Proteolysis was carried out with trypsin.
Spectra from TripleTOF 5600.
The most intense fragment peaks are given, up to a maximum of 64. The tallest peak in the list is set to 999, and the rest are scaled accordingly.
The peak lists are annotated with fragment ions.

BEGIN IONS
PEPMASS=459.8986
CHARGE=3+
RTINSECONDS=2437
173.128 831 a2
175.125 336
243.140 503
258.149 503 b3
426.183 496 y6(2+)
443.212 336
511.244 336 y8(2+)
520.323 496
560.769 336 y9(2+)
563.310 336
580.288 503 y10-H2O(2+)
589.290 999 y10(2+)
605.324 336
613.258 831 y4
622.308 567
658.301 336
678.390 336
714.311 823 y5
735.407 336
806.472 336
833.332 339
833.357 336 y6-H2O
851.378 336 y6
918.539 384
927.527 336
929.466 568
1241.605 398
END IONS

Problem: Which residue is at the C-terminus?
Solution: Arginine (R).

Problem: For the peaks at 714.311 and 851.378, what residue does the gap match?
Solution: The difference is 137.067, which corresponds to histidine (H), residue mass 137.059.

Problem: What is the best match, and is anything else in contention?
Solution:
#1 SLGVGLHTFC(+57.02)MR (confidence 0.99)